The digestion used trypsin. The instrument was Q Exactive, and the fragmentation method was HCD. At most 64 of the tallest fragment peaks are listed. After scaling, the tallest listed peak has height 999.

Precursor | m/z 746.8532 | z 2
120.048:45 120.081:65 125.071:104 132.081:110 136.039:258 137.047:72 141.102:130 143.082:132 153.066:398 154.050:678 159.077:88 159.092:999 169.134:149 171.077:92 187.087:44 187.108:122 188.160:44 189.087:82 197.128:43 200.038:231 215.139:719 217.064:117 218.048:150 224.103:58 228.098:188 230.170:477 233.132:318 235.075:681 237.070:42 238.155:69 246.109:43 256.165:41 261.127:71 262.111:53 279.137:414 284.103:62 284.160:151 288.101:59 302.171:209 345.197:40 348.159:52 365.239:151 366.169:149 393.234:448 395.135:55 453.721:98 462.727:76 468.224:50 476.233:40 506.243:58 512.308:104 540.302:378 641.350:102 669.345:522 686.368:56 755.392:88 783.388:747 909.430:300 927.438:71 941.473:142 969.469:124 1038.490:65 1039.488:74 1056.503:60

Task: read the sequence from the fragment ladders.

Precursor record: m/z 746.8532 | charge 2+ | neutral mass 1491.692 Da.

Reading from the N-terminal end, the b series starts at a proton (1.007):
b1 393.234: +392.227 = Y with the terminal +229.16
b2 540.302: +147.068 = F
b3 669.345: +129.043 = E
b4 783.388: +114.043 = N
b5 969.469: +186.081 = W
b6 1056.503: +87.034 = S
Taking water and the last b ion from MH+ leaves 418.19 = residues left unassigned

These steps get as far as (tmt)-YFENWS<gap 418.19>, leaving the gaps open.

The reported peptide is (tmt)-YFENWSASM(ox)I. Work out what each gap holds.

The gap of 418.19 is ASM(ox)I, calculated 418.189.
The peptide's calculated mass is 1491.691 Da.

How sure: 99%
Peaks accounted for:
279.137 → y2
366.169 → y3
393.234 → b1
540.302 → b2
669.345 → b3
783.388 → b4
969.469 → b5
1056.503 → b6
215.139 → y2-64
261.127 → y2-18
302.171 → y3-64
348.159 → y3-18
1038.490 → b6-18
365.239 → a1
512.308 → a2
641.350 → a3
755.392 → a4
941.473 → a5
228.098 → SAS-18 internal
246.109 → SAS internal
120.081 → F immonium
159.092 → W immonium
230.170 → intact tag
1039.488 → b6-18 iso1